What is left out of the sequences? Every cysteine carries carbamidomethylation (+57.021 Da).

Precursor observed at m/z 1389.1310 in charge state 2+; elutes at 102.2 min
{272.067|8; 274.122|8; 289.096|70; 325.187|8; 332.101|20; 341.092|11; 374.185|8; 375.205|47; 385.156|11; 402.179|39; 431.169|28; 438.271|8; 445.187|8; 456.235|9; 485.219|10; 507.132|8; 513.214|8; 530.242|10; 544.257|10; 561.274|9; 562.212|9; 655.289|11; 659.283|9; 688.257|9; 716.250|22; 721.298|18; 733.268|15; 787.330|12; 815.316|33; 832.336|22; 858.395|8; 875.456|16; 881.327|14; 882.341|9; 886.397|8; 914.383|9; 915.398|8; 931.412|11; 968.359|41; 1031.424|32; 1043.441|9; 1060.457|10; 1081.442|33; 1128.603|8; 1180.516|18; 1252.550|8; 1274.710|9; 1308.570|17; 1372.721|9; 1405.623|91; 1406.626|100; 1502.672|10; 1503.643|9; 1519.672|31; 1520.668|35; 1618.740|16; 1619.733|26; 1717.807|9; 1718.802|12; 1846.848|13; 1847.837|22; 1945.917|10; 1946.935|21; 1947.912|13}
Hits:
1. CQICGNVVEVVNPGAVLSCCGEPMK 99%
Modified residues: only the fixed ones | Elemental formula: C113H189N33O38S5 | Calculated mass: 2776.2475 Da | Mass error: -0.0 ppm | Bond coverage: 18 of 24 | Order taken from the database: C1-Q2, G5-N6, G14-A15, G21-E22, P23-K25
Fragment ions: b2-NH3 at 272.07; IC internal at 274.12; b2 at 289.10; PGAV internal at 325.19; CGN internal at 332.10; a3 at 374.19; y3 at 375.21; b3-NH3 at 385.16; b3 at 402.18; CGNV internal at 431.17; PGAVL internal at 438.27; ICGN internal at 445.19; CCGE internal at 507.13; y5 at 561.27; b4 at 562.21; b6-NH3 at 716.25; y6 at 721.30; b6 at 733.27; b7-NH3 at 815.32; b7 at 832.34; y7 at 881.33; b8-NH3 at 914.38; b8 at 931.41; y8 at 968.36; b9-NH3 at 1043.44; b9 at 1060.46; y9 at 1081.44; y10 at 1180.52; y12 at 1308.57; y13 at 1405.62; y13 isotope at 1406.63; y14 at 1519.67; y14 isotope at 1520.67; y15 at 1618.74; y15 isotope at 1619.73; y16 at 1717.81; y16 isotope at 1718.80; y17 at 1846.85; y17 isotope at 1847.84; y18 at 1945.92; y18 isotope at 1946.94

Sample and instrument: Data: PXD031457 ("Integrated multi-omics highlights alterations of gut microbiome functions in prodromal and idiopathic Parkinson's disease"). Multi-omics study (metagenomics, metatranscriptomics, metabolomics and metaproteomics) of fecal microbiomes from people with Parkinson's disease, people with idiopathic REM sleep behaviour disorder (a prodrome of Parkinson's disease) and healthy controls. These runs are label-free metaproteomics of stool samples, aimed at functional differences of the gut microbiome between the groups. Fecal proteins reduced (DTT), alkylated (iodoacetamide), SP3 bead clean-up, trypsin digestion, two peptide elution fractions; nanoLC on Acclaim PepMap C18 coupled via TriVersa NanoMate to Q Exactive HF, full MS 350-1550 m/z at 120,000 resolution, label-free. The proteins had been digested by trypsin. The peptides were measured on Q Exactive HF.